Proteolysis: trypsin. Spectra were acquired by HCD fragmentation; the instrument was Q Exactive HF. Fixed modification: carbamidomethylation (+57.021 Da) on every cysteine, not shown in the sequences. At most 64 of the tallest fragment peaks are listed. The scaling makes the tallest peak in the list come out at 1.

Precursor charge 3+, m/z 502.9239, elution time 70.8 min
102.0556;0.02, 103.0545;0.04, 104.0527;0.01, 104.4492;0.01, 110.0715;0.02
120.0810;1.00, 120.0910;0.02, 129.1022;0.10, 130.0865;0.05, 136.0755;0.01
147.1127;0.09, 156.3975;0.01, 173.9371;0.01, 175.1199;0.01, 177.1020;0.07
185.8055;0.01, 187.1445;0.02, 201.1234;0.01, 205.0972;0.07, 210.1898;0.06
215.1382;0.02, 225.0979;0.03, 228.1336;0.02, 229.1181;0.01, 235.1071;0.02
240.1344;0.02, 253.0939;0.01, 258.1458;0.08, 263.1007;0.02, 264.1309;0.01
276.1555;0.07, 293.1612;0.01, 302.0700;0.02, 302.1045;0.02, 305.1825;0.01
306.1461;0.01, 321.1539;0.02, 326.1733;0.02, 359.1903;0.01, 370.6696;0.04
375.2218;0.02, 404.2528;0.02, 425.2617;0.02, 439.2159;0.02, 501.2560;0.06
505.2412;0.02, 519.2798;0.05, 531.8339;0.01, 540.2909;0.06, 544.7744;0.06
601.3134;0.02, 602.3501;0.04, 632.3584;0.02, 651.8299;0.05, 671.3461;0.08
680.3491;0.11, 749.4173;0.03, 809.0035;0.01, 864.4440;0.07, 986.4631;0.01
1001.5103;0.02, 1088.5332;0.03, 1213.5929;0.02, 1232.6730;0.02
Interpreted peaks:
y1 +K	147.1127
y2 +E	276.1555
y3 +V	375.2218
y6 +VGA	602.3501
y7 +F	749.4173
y8 +D	864.4440
y9 +H	1001.5103
y9++	501.2560
y10 +S	1088.5332
y10++	544.7744
y11++ +L	601.3134
y12++ +T	651.8299
y13++ +G	680.3491
b2 +FG	205.0972
b3 +T	306.1461
y1-H2O	129.1022
y1-NH3	130.0865
y2-H2O	258.1458
y6-NH3++	293.1612
y13-H2O++	671.3461
b7-H2O++	370.6696
b9-H2O	986.4631
b12-H2O	1213.5929
a2	177.1020
internal TL-CO	187.1445
internal LS	201.1234
internal TL	215.1382
internal SH	225.0979
internal VGA	228.1336
internal VE	229.1181
internal DF-CO	235.1071
internal HD	253.0939
internal DF	263.1007
internal GTLS	359.1903
Imm-E	102.0556
Imm-H	110.0715
Imm-F	120.0810
Candidates:
1. FGTLSHDFVGAVEK - very strong
Mods: none
Monoisotopic mass: 1505.7514 Da
Share of listed intensity explained: 81%
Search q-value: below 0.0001
Organism: Liquorilactobacillus hordei
Residues whose order the peaks leave open: V9-A11